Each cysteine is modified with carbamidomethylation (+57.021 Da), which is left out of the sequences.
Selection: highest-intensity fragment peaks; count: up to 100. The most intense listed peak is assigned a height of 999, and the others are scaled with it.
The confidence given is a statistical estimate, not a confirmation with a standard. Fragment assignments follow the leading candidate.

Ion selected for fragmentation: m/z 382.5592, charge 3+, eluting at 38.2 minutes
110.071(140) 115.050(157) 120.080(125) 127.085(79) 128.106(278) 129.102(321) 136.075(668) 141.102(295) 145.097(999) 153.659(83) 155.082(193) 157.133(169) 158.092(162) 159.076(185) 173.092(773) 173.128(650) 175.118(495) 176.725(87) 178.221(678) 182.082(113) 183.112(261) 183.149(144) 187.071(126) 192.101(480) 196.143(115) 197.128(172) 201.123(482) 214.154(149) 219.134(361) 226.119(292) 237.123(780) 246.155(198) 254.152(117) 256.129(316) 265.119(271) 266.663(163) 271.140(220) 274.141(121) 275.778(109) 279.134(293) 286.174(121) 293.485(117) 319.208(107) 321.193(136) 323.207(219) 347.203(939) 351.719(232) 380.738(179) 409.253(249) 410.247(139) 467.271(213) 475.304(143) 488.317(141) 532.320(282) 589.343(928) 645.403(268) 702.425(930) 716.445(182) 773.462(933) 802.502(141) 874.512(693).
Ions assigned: y1 at 175.118 | y2 at 246.155 | y3 at 347.203 | y4 at 589.343 | y5 at 702.425 | y5(2+) at 351.719 | y6 at 773.462 | y7 at 874.512 | b2 at 201.123 | y1-17 at 158.092 | b2-18 at 183.112 | b3-18 at 254.152 | a2 at 173.128 | TAT-18 internal at 256.129 | TAT internal at 274.141 | TAL internal at 286.174
ID: VTATALK[GG]TAR, probability 99%
Molecular formula: C48H88N16O16
Calculated mass: 1144.6564 Da
Precursor error: -0.6 ppm
Backbone bonds with an ion: 8 of 9
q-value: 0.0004
Protein match: Pre-rRNA-processing protein TSR2 homolog (TSR2, Q969E8)
Location: 122-131
Taxon: Homo sapiens

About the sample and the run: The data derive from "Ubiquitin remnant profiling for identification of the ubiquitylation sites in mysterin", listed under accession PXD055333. Sample organism: Homo sapiens. Recorded for this sample: strain: HEK293T; material: cells; genotype: mysterin RING finger mutant (H4014N) overexpression; extract: K-ε-GG ubiquitin remnant peptide enrichment. Proteins were digested with trypsin. Acquired on Orbitrap Fusion Lumos with HCD.